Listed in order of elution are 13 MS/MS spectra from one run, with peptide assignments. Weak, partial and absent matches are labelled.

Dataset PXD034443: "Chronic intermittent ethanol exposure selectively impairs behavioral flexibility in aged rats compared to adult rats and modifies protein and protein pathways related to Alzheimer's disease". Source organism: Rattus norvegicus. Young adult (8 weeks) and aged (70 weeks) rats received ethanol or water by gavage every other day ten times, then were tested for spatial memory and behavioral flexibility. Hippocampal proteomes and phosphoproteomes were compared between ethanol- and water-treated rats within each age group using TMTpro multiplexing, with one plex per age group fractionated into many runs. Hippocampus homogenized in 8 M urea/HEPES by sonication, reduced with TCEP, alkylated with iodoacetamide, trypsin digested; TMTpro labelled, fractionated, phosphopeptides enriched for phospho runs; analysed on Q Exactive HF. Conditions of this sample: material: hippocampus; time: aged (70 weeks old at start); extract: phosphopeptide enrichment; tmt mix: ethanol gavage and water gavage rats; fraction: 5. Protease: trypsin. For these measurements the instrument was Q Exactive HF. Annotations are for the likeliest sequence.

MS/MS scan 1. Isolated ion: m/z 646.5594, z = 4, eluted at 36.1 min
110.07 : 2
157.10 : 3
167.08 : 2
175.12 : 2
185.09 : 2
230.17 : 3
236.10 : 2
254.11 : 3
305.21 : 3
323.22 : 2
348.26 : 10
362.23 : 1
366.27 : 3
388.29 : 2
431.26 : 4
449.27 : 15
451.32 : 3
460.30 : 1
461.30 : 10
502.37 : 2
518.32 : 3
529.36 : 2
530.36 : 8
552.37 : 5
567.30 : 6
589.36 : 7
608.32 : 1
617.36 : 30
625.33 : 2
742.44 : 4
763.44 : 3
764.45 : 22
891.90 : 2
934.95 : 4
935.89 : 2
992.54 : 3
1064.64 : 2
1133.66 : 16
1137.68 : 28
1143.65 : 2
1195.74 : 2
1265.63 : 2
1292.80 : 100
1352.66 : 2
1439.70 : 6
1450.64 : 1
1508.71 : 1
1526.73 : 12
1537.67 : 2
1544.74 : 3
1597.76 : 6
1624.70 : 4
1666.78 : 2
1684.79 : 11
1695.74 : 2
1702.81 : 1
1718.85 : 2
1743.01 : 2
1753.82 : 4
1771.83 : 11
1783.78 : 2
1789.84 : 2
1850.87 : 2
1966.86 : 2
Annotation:
175.12 y1 +R
567.30 y5
1450.64 y13
1537.67 y14 +S
1624.70 y15 +S
1695.74 y16 +A
1966.86 y19 +PSS
362.23 b1 +[+304.2071]-G
449.27 b2 +S
617.36 b4 +PA
992.54 y9-H3PO4
1265.63 y12-H3PO4
1352.66 y13-H3PO4
1439.70 y14-H3PO4
1526.73 y15-H3PO4
1597.76 y16-H3PO4
1684.79 y17-H3PO4
1771.83 y18-H3PO4
934.95 y19-H3PO4^2+
431.26 b2-H2O
518.32 a3
589.36 a4
110.07 immonium H
305.21 tag ion
Candidate peptides:
1) [+304.2071]-GSPAPSSASSSASDLSRS[+79.9663]PAHSR 75%
2) [+304.2071]-GSPAPSSASSSASDLS[+79.9663]RSPAHSR 15%
3) [+304.2071]-GSPAPSSASSSAS[+79.9663]DLSRSPAHSR 5%
The fragments leave the site open.

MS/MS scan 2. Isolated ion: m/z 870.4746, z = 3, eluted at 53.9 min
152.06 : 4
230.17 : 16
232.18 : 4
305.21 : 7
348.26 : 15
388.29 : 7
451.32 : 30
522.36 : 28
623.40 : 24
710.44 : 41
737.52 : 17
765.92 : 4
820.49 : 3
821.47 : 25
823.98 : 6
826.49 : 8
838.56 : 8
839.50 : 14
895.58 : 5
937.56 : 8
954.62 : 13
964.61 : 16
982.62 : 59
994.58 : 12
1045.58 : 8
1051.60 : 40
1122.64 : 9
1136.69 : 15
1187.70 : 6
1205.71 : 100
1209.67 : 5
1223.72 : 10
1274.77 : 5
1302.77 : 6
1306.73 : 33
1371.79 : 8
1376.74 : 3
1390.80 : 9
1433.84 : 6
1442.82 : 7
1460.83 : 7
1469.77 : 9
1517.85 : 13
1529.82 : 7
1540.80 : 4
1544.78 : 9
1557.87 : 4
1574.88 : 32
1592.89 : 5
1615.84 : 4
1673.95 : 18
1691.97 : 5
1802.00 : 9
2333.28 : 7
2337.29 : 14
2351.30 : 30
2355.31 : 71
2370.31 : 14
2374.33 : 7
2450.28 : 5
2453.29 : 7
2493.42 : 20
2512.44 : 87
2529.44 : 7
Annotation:
451.32 y1 +K[+304.2071]
522.36 y2 +A
623.40 y3 +T
710.44 y4 +S
937.56 y6 +VQ
994.58 y7 +G
1051.60 y8 +G
1122.64 y9 +A
1209.67 y10 +S
1306.73 y11 +P
737.52 b1 +[+304.2071]-K[+304.2071]
838.56 b2 +T
895.58 b3 +G
982.62 b4 +S
1136.69 b6 +PG
1615.84 b11
820.49 y5-H2O
821.47 y5-NH3
1529.82 y14-H3PO4
964.61 b4-H2O
1205.71 b7-H3PO4
1302.77 b8-H3PO4
1469.77 b9-H2O
1460.83 b10-H3PO4
1540.80 b10-H2O
1517.85 b11-H3PO4
1574.88 b12-H3PO4
1673.95 b13-H3PO4
1802.00 b14-H3PO4
954.62 a4
305.21 tag ion
Candidate peptides:
1) [+304.2071]-K[+304.2071]TGSPGS[+79.9663]PSAGGVQSTAK[+304.2071] 99%
Intensity explained: 59%

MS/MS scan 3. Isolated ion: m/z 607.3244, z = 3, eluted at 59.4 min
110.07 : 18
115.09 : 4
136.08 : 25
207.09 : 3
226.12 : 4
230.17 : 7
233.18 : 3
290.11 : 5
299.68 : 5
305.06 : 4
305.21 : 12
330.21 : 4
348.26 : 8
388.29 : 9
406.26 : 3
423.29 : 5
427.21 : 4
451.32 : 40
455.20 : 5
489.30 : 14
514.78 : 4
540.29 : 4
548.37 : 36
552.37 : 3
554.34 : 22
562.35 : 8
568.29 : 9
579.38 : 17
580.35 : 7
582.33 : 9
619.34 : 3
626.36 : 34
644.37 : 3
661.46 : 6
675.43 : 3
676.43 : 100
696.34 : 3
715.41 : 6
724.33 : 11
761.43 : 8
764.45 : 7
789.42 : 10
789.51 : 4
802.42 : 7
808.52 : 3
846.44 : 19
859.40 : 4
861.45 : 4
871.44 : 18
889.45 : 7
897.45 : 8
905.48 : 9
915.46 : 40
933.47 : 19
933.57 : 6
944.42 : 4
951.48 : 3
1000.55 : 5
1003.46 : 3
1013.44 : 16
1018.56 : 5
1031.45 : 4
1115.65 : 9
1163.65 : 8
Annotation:
451.32 y1 +K[+304.2071]
579.38 y2 +Q
676.43 y3 +P
789.51 y4 +L
933.57 y6 +GS
406.26 b1 +[+304.2071]-T
724.33 b3 +T[+79.9663]H
944.42 b5 +YG
1031.45 b6 +S
562.35 y2-NH3
330.21 y3-NH3^2+
489.30 b2-H3PO4
626.36 b3-H3PO4
789.42 b4-H3PO4
846.44 b5-H3PO4
933.47 b6-H3PO4
1013.44 b6-H2O
696.34 a3
1003.46 a6
226.12 int. PQ
110.07 immonium H
136.08 immonium Y
305.21 tag ion
Candidate peptides:
1) [+304.2071]-TT[+79.9663]HYGSLPQK[+304.2071] 98%
Intensity explained: 54%

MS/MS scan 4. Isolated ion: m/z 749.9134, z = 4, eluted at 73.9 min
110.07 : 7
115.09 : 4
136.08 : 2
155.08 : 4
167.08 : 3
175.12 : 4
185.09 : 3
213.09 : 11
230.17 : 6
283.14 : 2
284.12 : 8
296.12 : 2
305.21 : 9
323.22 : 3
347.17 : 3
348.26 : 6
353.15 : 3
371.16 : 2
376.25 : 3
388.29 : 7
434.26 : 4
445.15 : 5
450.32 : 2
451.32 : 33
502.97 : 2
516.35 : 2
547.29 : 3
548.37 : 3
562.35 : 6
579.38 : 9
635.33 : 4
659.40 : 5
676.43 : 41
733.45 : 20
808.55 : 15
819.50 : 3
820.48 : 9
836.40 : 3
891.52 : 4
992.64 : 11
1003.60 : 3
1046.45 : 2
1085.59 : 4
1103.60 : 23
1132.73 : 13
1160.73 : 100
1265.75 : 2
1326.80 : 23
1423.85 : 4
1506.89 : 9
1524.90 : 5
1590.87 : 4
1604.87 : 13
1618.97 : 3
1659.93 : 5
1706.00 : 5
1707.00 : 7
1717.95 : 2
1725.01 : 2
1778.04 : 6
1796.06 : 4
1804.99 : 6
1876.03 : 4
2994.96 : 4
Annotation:
451.32 y1 +K[+304.2071]
579.38 y2 +Q
676.43 y3 +P
733.45 y4 +G
820.48 y5 +S
891.52 y6 +A
1103.60 y8 +PD
376.25 b1 +[+304.2071]-A
808.55 b2 +K[+304.2071]
992.64 b4 +PS
1160.73 b6 +PA
562.35 y2-NH3
659.40 y3-NH3
1085.59 y8-H2O
1326.80 b8-H3PO4
1423.85 b9-H3PO4
1524.90 b10-H3PO4
1604.87 b10-H2O
1717.95 b11-H2O
819.50 b11-H3PO4^2+
1725.01 b12-H3PO4
1804.99 b12-H2O
1796.06 b13-H3PO4
1876.03 b13-H2O
348.26 a1
1132.73 a6
155.08 int. GP
167.08 int. PS-H2O
185.09 int. PS
213.09 int. PD
283.14 int. GPQ
284.12 int. APD
371.16 int. SAPD
305.21 tag ion
Candidate peptides:
1) [+304.2071]-AK[+304.2071]PSPAPS[+79.9663]PTISAPDASGPQK[+304.2071] 98%
Intensity explained: 77%

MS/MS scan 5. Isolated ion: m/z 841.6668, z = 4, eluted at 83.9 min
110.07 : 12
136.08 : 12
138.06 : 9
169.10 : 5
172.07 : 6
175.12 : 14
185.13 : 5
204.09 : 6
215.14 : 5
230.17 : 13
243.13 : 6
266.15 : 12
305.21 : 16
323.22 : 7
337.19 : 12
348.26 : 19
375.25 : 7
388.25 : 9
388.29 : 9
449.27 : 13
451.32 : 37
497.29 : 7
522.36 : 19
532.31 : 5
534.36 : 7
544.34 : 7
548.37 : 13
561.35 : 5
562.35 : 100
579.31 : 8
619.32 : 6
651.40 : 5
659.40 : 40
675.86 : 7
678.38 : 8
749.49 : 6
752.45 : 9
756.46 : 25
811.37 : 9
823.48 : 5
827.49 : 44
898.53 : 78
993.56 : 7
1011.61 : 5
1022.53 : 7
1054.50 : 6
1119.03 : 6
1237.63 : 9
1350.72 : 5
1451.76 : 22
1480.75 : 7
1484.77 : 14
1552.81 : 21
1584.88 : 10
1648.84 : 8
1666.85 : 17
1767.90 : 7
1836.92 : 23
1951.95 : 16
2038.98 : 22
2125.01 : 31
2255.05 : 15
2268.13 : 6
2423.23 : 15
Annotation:
175.12 y1 +R
749.49 y4 +AK[+304.2071]A
375.25 y4^2+
993.56 y6 +ED
497.29 y6^2+
1237.63 y8 +ED
619.32 y8^2+
1350.72 y9 +I
675.86 y9^2+
1451.76 y10 +T
1552.81 y11 +T
1666.85 y12 +N
1767.90 y13 +T
449.27 b2 +[+304.2071]-GS
562.35 b3 +L
659.40 b4 +P
756.46 b5 +P
827.49 b6 +A
898.53 b7 +A
1011.61 b8 +L
1648.84 y12-H2O
1836.92 y14-H3PO4
1951.95 y15-H3PO4
2038.98 y16-H3PO4
2255.05 y18-H3PO4
544.34 b3-H2O
534.36 a3
169.10 int. PA
185.13 int. AL
215.14 int. TI
243.13 int. LE
266.15 int. PPA
337.19 int. PPAA
579.31 int. PPAALE
305.21 tag ion
Candidate peptides:
1) [+304.2071]-GSLPPAALESSDS[+79.9663]TNTTIEDEDAK[+304.2071]AR 65%
2) [+304.2071]-GSLPPAALESS[+79.9663]DSTNTTIEDEDAK[+304.2071]AR 15%
3) [+304.2071]-GSLPPAALES[+79.9663]SDSTNTTIEDEDAK[+304.2071]AR 10%
4) [+304.2071]-GSLPPAALESSDST[+79.9663]NTTIEDEDAK[+304.2071]AR 5%
The fragments leave the site open.

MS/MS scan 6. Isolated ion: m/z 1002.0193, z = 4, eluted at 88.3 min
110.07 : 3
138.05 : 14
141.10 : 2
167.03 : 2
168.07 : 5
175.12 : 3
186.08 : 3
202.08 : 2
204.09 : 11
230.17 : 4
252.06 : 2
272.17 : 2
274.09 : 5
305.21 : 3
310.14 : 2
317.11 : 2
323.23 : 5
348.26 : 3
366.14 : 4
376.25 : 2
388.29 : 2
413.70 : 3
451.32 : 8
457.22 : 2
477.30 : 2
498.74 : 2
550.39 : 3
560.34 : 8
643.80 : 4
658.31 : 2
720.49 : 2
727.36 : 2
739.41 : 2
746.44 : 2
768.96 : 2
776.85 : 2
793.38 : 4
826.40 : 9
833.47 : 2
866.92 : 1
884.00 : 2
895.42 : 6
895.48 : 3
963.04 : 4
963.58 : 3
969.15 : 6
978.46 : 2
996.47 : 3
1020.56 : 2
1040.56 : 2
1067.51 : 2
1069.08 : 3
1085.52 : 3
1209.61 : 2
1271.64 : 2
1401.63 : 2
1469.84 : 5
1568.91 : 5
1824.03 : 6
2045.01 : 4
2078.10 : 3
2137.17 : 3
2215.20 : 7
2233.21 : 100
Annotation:
451.32 y1 +K[+304.2071]
550.39 y2 +V
720.49 y4 +GL
963.58 y6 +NE
1824.03 y11
963.04 y12^2+ +T
1020.56 y13^2+ +D
2137.17 y14 +P
1069.08 y14^2+
376.25 b1 +[+304.2071]-A
477.30 b2 +T
658.31 b3 +T[+79.9663]
826.40 b5 +PA
1085.52 b8 +STA
1401.63 b11 +NSD
560.34 b3-H3PO4
895.42 b6-H2O
996.47 b7-H2O
1067.51 b8-H2O
348.26 a1
310.14 int. PPD
317.11 int. NSD
746.44 int. PSK[+304.2071]E
305.21 tag ion
Candidate peptides:
1) [+304.2071]-ATT[+79.9663]PASTANSDVSAIPPDTPSK[+304.2071]EDNEGLVK[+304.2071] 90%
Intensity explained: 27%

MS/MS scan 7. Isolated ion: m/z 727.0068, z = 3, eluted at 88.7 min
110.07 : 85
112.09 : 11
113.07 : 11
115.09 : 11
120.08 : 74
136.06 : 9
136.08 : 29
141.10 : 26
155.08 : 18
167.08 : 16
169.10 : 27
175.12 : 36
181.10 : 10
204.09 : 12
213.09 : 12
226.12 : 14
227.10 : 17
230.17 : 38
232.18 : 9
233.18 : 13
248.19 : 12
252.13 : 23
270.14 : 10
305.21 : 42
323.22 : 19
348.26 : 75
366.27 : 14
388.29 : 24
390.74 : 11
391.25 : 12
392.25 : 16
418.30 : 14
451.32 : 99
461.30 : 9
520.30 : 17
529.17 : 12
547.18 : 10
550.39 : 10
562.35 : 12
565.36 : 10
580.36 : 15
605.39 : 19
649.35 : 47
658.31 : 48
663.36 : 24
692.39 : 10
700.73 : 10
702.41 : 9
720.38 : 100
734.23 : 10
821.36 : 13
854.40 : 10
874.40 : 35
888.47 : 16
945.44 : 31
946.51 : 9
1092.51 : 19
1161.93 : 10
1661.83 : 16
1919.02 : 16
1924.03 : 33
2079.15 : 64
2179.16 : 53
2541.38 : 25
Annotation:
175.12 y1 +R
658.31 y5
392.25 b1 +[+304.2071]-S
520.30 b2 +Q
649.35 b3 +E
720.38 b4 +A
888.47 b6 +PA
874.40 y7-H3PO4
945.44 y8-H3PO4
1092.51 y9-H3PO4
692.39 a4
252.13 int. PAT-H2O
270.14 int. PAT
112.09 immonium R-NH3
120.08 immonium F
305.21 tag ion
Candidate peptides:
1) [+304.2071]-SQEAPATFAFS[+79.9663]PEEQR 99%
Intensity explained: 34%

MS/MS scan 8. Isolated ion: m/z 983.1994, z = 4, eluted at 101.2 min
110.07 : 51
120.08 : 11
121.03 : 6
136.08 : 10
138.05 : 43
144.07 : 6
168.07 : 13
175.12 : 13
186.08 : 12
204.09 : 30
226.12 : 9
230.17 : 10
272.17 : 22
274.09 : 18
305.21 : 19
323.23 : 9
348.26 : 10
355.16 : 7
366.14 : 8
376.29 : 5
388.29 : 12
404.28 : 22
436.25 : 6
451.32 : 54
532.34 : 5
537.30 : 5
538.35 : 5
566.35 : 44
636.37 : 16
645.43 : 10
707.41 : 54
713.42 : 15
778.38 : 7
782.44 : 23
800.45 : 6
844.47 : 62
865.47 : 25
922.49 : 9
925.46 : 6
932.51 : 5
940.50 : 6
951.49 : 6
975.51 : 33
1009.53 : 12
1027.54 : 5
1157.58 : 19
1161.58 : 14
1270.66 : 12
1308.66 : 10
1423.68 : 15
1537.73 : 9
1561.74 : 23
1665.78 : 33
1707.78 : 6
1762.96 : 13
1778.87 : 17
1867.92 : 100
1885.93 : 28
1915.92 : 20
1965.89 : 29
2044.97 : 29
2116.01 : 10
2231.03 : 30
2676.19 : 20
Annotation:
451.32 y1 +K[+304.2071]
566.35 y2 +D
713.42 y3 +F
800.45 y4 +S
436.25 b1 +[+304.2071]-M
537.30 b2 +T
636.37 b3 +V
707.41 b4 +A
844.47 b5 +H
975.51 b6 +M
1161.58 b7 +W
1308.66 b8 +F
1423.68 b9 +D
1537.73 b10 +N
1665.78 b11 +Q
1778.87 b12 +I
1915.92 b13 +H
2044.97 b14 +E
2116.01 b15 +A
2231.03 b16 +D
782.44 y4-H2O
940.50 y6-H3PO4
1027.54 y7-H3PO4
110.07 immonium H
120.08 immonium F
305.21 tag ion
Candidate peptides:
1) [+304.2071]-MTVAHMWFDNQIHEADTTEDQSGT[+79.9663]SFDK[+304.2071] 40%
2) [+304.2071]-MTVAHMWFDNQIHEADTTEDQSGTS[+79.9663]FDK[+304.2071] 35%
3) [+304.2071]-MTVAHMWFDNQIHEADTTEDQS[+79.9663]GTSFDK[+304.2071] 20%
The fragments leave the site open.

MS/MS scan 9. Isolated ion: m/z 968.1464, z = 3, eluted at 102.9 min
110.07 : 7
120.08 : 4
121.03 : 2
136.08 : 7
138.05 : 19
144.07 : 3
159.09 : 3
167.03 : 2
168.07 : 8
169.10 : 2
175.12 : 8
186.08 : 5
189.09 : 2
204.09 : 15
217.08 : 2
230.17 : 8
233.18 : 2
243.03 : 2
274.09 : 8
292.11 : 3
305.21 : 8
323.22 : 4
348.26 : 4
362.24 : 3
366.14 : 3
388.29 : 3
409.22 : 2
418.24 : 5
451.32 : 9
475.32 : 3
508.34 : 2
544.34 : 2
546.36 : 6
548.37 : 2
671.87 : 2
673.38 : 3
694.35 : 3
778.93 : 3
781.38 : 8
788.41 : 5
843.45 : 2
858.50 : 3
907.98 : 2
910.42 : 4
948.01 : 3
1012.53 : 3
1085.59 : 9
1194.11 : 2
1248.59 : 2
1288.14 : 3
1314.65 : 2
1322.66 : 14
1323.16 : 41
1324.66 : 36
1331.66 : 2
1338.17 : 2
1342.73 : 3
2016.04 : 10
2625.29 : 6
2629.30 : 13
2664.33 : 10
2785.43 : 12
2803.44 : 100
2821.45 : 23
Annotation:
175.12 y1 +R
418.24 y4 +GSV
694.35 y6 +FE
781.38 y7 +S
910.42 y8 +E
1342.73 y9 +K[+304.2071]
671.87 y9^2+
778.93 y11^2+ +TL
843.45 y12^2+ +E
907.98 y13^2+ +E
362.24 b1 +[+304.2071]-G
475.32 b2 +L
544.34 b3-H3PO4
673.38 b4-H3PO4
788.41 b5-H3PO4
1248.59 b9-H3PO4
948.01 b12-H3PO4^2+
1012.53 b13-H3PO4^2+
1194.11 b16-H3PO4^2+
120.08 immonium F
305.21 tag ion
Candidate peptides:
1) [+304.2071]-GLS[+79.9663]EDTTEETLK[+304.2071]ESFEGSVR 85%
2) other 15%
Intensity explained: 15%

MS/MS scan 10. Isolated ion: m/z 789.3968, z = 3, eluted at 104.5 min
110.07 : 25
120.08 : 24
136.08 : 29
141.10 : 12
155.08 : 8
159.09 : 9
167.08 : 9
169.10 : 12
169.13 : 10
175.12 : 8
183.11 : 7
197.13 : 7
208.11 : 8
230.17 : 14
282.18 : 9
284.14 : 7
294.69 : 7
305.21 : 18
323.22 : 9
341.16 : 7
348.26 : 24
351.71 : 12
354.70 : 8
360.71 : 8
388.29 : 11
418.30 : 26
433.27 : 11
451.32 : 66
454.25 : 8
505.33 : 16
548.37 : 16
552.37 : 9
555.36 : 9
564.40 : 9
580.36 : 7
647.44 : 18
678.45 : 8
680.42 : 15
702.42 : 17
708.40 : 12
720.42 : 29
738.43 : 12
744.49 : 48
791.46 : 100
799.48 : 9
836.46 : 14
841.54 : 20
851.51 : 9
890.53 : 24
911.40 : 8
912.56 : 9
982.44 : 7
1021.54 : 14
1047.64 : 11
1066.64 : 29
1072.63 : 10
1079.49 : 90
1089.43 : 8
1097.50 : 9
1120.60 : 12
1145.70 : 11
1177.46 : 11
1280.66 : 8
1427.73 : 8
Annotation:
175.12 y1 +R
1177.46 y9
505.33 b2 +[+304.2071]-TV
720.42 b4 +TN
791.46 b5 +A
890.53 b6 +V
911.40 y7-H3PO4
982.44 y8-H3PO4
1079.49 y9-H3PO4
1072.63 b8-H2O
120.08 immonium F
136.08 immonium Y
305.21 tag ion
Candidate peptides:
1) [+304.2071]-TVTNAVVTVPAYFNDS[+79.9663]QR 90%
Intensity explained: 35%

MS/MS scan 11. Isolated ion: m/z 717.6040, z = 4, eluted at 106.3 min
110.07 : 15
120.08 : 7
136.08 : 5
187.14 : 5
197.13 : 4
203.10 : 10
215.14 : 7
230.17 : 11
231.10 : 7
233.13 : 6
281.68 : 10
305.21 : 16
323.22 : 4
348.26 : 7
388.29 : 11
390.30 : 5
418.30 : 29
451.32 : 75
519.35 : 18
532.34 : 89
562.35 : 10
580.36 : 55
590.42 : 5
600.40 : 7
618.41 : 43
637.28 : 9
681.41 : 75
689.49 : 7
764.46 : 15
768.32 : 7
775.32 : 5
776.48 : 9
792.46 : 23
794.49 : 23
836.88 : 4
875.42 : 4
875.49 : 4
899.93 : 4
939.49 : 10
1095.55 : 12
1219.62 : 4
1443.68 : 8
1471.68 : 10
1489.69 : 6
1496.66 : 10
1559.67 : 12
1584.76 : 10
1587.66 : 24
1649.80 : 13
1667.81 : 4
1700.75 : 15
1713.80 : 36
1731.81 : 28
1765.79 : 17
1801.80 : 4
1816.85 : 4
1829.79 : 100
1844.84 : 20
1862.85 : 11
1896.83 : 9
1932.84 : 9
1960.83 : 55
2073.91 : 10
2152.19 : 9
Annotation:
451.32 y1 +K[+304.2071]
580.36 y2 +E
681.41 y3 +T
794.49 y4 +L
418.30 b1 +[+304.2071]-I
532.34 b2 +N
792.46 b4 +PY
939.49 b5 +M[+15.9949]
1587.66 b10
1700.75 b11 +I
1829.79 b12 +E
1960.83 b13 +M
2073.91 b14 +I
562.35 y2-H2O
281.68 y2-H2O^2+
776.48 y4-H2O
875.49 b5-CH4SO
1095.55 b7-H3PO4
1489.69 b10-H3PO4
1731.81 b12-H3PO4
1765.79 b12-CH4SO
1862.85 b13-H3PO4
1896.83 b13-CH4SO
390.30 a1
764.46 a4
1559.67 a10
1801.80 a12
1932.84 a13
187.14 int. LT-CO
197.13 int. LT-H2O
203.10 int. TE-CO
215.14 int. LT
231.10 int. TE
637.28 int. PC[+57.0215]HIE
768.32 int. PC[+57.0215]HIEM
110.07 immonium H
136.08 immonium Y
305.21 tag ion
Candidate peptides:
1) [+304.2071]-INPYM[+15.9949]SS[+79.9663]PC[+57.0215]HIEMILTEK[+304.2071] 75%
2) [+304.2071]-INPYM[+15.9949]S[+79.9663]SPC[+57.0215]HIEMILTEK[+304.2071] 25%
The fragments leave the site open.

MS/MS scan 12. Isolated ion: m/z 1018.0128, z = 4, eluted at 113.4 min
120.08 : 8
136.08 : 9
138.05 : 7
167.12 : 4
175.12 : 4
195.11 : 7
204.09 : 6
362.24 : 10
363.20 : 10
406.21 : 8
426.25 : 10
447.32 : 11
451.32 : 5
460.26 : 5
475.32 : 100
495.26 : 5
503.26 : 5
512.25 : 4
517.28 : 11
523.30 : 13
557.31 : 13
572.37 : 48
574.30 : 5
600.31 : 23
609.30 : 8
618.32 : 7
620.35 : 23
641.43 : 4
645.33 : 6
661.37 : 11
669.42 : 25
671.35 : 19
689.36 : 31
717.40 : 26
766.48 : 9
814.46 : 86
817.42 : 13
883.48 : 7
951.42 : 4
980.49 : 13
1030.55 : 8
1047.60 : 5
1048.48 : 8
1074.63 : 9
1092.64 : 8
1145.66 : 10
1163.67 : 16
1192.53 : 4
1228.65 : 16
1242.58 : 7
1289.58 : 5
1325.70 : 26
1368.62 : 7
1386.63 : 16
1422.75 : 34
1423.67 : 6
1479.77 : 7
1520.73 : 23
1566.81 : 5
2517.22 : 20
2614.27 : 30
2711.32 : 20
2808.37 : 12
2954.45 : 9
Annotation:
175.12 y1 +R
426.25 y4 +PPG
523.30 y5 +P
620.35 y6 +P
717.40 y7 +P
814.46 y8 +P
1423.67 y13
1520.73 y14 +P
362.24 b1 +[+304.2071]-G
475.32 b2 +I
572.37 b3 +P
669.42 b4 +P
766.48 b5 +P
1092.64 b8 +PQT
1163.67 b9 +A
883.48 y9-H3PO4
1030.55 y10-H3PO4
1228.65 y12-H3PO4
1325.70 y13-H3PO4
1422.75 y14-H3PO4
1479.77 y15-H3PO4
1566.81 y16-H3PO4
2517.22 y24-H3PO4
2614.27 y25-H3PO4
2711.32 y26-H3PO4
2808.37 y27-H3PO4
1074.63 b8-H2O
1145.66 b9-H2O
447.32 a2
641.43 a4
167.12 int. PP-CO
195.11 int. PP
363.20 int. APPP
460.26 int. PPPPA
495.26 int. PPQTA
517.28 int. PPPPQ
557.31 int. PPPPPA
618.32 int. PPPPQT
120.08 immonium F
136.08 immonium Y
Candidate peptides:
1) [+304.2071]-GIPPPPQTAPPPPPAPYYFDSGPPPTFS[+79.9663]PPPPPPGR 99%
Intensity explained: 75%

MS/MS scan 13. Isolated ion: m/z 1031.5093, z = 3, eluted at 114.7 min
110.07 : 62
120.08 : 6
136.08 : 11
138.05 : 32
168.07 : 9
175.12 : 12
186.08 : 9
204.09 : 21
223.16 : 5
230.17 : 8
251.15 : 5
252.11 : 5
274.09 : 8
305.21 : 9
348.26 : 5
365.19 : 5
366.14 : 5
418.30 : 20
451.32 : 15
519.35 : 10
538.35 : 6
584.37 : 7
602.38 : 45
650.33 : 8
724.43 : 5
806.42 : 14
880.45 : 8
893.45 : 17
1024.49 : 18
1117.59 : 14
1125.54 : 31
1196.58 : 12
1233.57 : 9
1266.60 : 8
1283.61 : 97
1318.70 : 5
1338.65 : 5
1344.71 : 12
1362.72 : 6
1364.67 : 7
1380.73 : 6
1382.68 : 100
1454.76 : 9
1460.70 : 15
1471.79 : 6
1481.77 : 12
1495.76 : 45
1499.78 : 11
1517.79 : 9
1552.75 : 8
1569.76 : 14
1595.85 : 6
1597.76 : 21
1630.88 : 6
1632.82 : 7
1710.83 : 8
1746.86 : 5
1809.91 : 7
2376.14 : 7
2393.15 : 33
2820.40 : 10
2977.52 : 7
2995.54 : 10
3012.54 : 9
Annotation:
175.12 y1 +R
650.33 y5
806.42 y7 +GV
893.45 y8 +S
1024.49 y9 +M
1125.54 y10 +T
1196.58 y11 +A
1283.61 y12 +S
1382.68 y13 +V
1495.76 y14 +L
1632.82 y15 +H
1746.86 y16 +N
2393.15 y22
418.30 b1 +[+304.2071]-L
519.35 b2 +T
1233.57 b8
1460.70 b10 +LN
1597.76 b11 +H
1710.83 b12 +L
1809.91 b13 +V
1364.67 y13-H2O
2376.14 y22-NH3
602.38 b3-H3PO4
880.45 b5-H2O
1362.72 b10-H3PO4
1499.78 b11-H3PO4
2820.40 b24-H3PO4
1569.76 a11
223.16 int. HL-CO
251.15 int. HL
252.11 int. NH
365.19 int. LNH
110.07 immonium H
136.08 immonium Y
305.21 tag ion
Candidate peptides:
1) [+304.2071]-LTT[+79.9663]PTYGDLNHLVSATMSGVTTC[+57.0215]LR 98%
Intensity explained: 72%